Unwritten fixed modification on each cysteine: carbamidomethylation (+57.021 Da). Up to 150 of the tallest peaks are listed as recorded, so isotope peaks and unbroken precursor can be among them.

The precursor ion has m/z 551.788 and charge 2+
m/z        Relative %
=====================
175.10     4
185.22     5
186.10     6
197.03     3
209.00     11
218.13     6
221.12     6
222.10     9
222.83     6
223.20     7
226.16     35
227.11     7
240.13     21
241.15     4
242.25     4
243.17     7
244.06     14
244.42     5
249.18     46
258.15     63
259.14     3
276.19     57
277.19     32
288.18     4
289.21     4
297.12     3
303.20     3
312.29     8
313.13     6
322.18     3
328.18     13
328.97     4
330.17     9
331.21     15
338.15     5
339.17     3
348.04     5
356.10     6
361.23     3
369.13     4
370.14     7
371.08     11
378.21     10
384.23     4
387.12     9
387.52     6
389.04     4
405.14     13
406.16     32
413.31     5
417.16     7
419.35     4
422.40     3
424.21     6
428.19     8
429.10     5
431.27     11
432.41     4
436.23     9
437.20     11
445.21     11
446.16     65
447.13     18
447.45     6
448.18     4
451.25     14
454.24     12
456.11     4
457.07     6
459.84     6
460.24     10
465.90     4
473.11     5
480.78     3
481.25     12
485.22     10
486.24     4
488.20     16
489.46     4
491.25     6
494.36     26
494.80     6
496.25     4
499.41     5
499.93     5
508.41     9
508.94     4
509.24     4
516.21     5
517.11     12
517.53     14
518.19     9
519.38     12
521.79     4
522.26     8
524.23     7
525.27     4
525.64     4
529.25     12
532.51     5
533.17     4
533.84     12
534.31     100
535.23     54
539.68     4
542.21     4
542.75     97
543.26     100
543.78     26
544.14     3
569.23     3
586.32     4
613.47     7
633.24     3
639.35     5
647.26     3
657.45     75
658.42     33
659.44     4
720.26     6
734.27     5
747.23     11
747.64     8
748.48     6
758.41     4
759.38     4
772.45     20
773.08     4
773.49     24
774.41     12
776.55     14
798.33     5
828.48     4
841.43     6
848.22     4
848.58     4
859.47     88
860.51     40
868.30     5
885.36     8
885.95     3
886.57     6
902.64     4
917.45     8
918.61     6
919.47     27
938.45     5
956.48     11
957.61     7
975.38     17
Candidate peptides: {"DKSDPQTIAK": "99%"}
Chemical formula: C46H79N13O18
Monoisotopic mass: 1101.5666 Da
Matched intensity: 30%
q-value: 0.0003
Precursor neutral mass: 1101.561 Da
Marked peaks: 218.13 y2; 657.45 y6; 772.45 y7; 859.47 y8; 494.36 y9 2+; 244.06 b2; 446.16 b4; 885.36 b8; 956.48 b9; 841.43 y8-H2O; 226.16 b2-H2O; 428.19 b4-H2O; 938.45 b9-H2O; 303.20 a3; 331.21 b3 or y3; 542.75 parent-H2O 2+; 447.13 b4 M+1; 658.42 y6 M+1; 860.51 y8 M+1; 957.61 b9 M+1

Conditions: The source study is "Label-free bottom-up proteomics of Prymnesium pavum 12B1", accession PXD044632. The sample was prepared from Prymnesium parvum. Sample details: strain: 12B1; material: lyophilized cell pellet; extract: tryptic peptides (urea/SDS lysate). Cleaved with trypsin. Fragment spectra were generated by CID and measured on Orbitrap Fusion. Fragments were measured at unit resolution, so match them within 0.5 m/z.